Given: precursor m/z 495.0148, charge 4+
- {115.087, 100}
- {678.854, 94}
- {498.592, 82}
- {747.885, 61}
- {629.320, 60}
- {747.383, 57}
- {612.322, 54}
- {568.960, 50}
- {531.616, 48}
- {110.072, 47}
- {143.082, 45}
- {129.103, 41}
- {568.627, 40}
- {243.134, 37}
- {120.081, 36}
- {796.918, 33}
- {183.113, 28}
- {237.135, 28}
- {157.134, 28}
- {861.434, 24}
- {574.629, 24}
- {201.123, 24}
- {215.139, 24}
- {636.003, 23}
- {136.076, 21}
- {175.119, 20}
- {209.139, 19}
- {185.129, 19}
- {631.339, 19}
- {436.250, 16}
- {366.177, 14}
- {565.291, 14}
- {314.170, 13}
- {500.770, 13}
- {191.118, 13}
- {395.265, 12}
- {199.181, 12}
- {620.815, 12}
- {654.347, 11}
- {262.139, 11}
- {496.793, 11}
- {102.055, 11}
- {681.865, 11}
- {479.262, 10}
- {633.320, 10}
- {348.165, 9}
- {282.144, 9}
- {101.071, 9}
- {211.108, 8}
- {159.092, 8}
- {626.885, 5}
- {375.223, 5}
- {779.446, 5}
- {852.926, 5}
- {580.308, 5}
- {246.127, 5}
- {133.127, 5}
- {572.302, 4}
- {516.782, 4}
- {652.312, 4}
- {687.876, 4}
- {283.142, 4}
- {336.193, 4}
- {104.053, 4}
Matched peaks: 175.12 y1 +R; 336.19 y5^2; 436.25 y7^2 +TV; 500.77 y8^2 +E; 565.29 y9^2 +E; 629.32 y10^2 +Q; 678.85 y11^2 +V; 747.38 y12^2 +H; 498.59 y12^3; 796.92 y13^2 +V; 531.62 y13^3; 861.43 y14^2 +E; 574.63 y14^3; 612.32 y15^3 +L; 636.00 y16^3 +A; 143.08 b2 +AA; 654.35 y5-NH3; 852.93 y14-NH3^2; 115.09 a2; 157.13 int. AL-CO; 183.11 int. TV-H2O; 185.13 int. AL; 201.12 int. TV; 209.14 int. VH-CO; 215.14 int. LE-CO; 237.14 int. VH; 243.13 int. LE; 314.17 int. ALE; 348.17 int. EVH-H2O; 366.18 int. EVH; 479.26 int. LEVH; 101.07 imm Q; 102.06 imm E; 110.07 imm H; 159.09 imm W; 747.89 y12^2 isotope
Assignment: AALEVHVQEETVGPWRR (near certain)
Mods: none
Chemical formula: C87H137N27O26
Calculated monoisotopic mass: 1976.0228 Da
Precursor mass error: +3.7 ppm
Share of listed intensity explained: 75%
Bonds covered: 12 of 16
From protein: Protein mono-ADP-ribosyltransferase PARP10 (PARP10, Q53GL7)
Location: 728-744
Protein's organism: Homo sapiens
Stretches of unproven order: T11-V12, G13-R16

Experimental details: Taxonomy: Homo sapiens. The sample: extract: whole proteome; method: triplex SILAC (light/medium/heavy), basic reversed-phase fractionation, Q Exactive; silac mix: light DMSO, medium lenalidomide 1 uM, heavy lenalidomide 10 uM; fraction: 03. Protease for the digest: trypsin. These are HCD spectra.